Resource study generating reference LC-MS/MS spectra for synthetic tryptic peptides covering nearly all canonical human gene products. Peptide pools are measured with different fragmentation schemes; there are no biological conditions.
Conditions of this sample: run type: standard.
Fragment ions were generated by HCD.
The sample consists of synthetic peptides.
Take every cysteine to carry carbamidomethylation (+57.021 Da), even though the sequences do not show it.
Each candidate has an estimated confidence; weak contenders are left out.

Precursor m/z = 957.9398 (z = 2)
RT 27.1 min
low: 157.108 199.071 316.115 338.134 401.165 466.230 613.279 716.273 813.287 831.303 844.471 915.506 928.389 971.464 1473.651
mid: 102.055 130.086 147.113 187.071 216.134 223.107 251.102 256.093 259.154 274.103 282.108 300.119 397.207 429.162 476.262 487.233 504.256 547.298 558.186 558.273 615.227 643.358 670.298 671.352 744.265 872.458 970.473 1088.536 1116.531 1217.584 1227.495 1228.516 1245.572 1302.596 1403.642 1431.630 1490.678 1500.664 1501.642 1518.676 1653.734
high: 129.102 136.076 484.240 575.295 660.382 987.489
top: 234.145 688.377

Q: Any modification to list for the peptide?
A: No modification to report.

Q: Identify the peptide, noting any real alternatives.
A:
* RFAEALPSDEEGESYSK (99%)

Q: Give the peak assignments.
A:
| m/z | ion |
|---|---|
| 147.11 | y1 |
| 234.15 | y2 |
| 397.21 | y3 |
| 484.24 | y4 |
| 613.28 | y5 |
| 670.30 | y6 |
| 928.39 | y8 |
| 1227.50 | y11 |
| 504.26 | b4 |
| 575.30 | b5 |
| 688.38 | b6 |
| 872.46 | b8 |
| 987.49 | b9 |
| 1116.53 | b10 |
| 1245.57 | b11 |
| 1302.60 | b12 |
| 1431.63 | b13 |
| 1518.68 | b14 |
| 129.10 | y1-H2O |
| 130.09 | y1-NH3 |
| 216.13 | y2-H2O |
| 466.23 | y4-H2O |
| 487.23 | b4-NH3 |
| 671.35 | b6-NH3 |
| 1500.66 | b14-H2O |
| 1501.64 | b14-NH3 |
| 476.26 | a4 |
| 547.30 | a5 |
| 660.38 | a6 |
| 844.47 | a8 |
| 1088.54 | a10 |
| 1217.58 | a11 |
| 1403.64 | a13 |
| 1490.68 | a14 |
| 187.07 | int. EG |
| 223.11 | int. SY-CO |
| 251.10 | int. SY |
| 256.09 | int. GES-H2O |
| 274.10 | int. GES |
| 282.11 | int. PSD-H2O |
| 300.12 | int. PSD |
| 316.12 | int. EEG |
| 338.13 | int. SYS |
| 429.16 | int. PSDE |
| 615.23 | int. PSDEEG |
| 102.06 | immonium E |
| 136.08 | immonium Y |

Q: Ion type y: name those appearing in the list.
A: y1, y2, y3, y4, y5, y6, y8 and y11.

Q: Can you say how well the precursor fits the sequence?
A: The mass error is +0.4 ppm, as the calculated m/z is 957.9394.

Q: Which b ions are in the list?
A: b4, b5, b6, b8, b9, b10, b11, b12, b13 and b14.

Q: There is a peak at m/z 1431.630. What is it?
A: The signal at m/z 1431.630 corresponds to b13, namely the first 13 residues (RFAEALPSDEEGE), charge 1+.